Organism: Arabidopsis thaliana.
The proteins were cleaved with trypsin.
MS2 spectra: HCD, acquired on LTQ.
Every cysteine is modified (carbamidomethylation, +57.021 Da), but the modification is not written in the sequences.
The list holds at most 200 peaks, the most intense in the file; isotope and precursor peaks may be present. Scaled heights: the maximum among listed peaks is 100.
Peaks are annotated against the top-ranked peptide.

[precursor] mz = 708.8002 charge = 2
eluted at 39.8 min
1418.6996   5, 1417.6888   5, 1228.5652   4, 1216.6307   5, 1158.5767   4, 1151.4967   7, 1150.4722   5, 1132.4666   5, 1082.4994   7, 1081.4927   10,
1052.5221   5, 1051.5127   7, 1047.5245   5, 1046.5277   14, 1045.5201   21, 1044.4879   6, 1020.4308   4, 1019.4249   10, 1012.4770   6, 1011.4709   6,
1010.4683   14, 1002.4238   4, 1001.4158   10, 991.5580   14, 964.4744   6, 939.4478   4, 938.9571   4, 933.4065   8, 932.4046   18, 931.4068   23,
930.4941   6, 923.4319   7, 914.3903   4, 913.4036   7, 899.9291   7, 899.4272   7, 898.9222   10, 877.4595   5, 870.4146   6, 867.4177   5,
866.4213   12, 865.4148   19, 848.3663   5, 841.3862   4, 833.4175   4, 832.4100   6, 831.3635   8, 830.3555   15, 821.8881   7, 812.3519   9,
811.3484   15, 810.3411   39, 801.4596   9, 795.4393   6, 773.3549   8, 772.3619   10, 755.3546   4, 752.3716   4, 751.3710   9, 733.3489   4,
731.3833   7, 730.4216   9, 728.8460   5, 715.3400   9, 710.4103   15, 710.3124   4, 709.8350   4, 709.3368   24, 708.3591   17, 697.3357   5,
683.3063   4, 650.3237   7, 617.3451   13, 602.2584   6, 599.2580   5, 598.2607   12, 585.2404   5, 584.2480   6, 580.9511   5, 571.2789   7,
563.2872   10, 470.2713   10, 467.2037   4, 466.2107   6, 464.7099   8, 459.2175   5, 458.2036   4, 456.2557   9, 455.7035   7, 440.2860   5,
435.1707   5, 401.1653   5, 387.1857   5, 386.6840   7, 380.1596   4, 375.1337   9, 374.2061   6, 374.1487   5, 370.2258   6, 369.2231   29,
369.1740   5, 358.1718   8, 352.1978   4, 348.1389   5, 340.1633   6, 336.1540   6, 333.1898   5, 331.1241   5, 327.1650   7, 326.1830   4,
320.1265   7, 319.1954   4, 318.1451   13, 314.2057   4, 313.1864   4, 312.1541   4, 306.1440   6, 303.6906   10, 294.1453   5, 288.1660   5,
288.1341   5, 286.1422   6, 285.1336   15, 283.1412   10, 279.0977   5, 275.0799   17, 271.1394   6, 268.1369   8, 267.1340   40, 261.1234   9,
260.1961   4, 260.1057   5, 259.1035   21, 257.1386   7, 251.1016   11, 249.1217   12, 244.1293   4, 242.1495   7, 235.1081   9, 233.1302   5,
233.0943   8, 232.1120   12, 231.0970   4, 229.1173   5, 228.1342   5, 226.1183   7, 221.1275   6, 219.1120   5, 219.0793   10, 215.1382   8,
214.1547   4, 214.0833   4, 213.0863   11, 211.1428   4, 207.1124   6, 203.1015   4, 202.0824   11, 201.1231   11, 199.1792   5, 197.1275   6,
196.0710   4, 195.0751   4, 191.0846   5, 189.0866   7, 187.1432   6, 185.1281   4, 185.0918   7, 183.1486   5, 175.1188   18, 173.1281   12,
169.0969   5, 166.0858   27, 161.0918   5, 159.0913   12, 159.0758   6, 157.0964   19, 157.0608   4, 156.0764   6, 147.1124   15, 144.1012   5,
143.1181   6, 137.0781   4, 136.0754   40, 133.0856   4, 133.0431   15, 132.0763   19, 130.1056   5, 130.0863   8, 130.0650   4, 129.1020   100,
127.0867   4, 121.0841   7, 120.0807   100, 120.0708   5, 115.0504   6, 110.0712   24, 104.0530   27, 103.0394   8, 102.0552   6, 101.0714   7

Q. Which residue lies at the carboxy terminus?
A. Phenylalanine (F)

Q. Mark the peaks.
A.
y1 +F 166.0858
y2 +T 267.1340
y10 1132.4666
b2 +HF 285.1336
b5 +SET 602.2584
b6 +L 715.3400
b6++ 358.1718
b7 +G 772.3619
b7++ 386.6840
b9 +CS 1019.4249
b10 +M 1150.4722
y2-H2O 249.1217
y3-H2O 380.1596
b5-H2O 584.2480
b6-H2O 697.3357
b8-H2O 914.3903
b9-H2O 1001.4158
a2 257.1386
internal SMT 320.1265
Imm-E 102.0552
Imm-M 104.0530
Imm-H 110.0712
Imm-F 120.0807
Imm-C(cam) 133.0431
Imm-F isotope 121.0841
y2 isotope 268.1369
b7++ isotope 387.1857
b9-H2O isotope 1002.4238
b9 isotope 1020.4308

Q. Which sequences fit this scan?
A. HFSETLGCSMTF
How sure: 0.99
Lower-ranked matches: -

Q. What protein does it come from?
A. S-formylglutathione hydrolase (SFGH, Q8LAS8), residues 23 to 34; the same sequence is also encoded elsewhere (other genes: 1).

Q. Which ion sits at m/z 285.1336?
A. The signal at m/z 285.1336 corresponds to b2, namely the first 2 residues (HF), charge 1+.

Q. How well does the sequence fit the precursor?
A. A theoretical m/z of 708.7998 puts the error at +0.6 ppm.

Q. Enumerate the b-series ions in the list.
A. b2, b5, b6, b7, b9 and b10.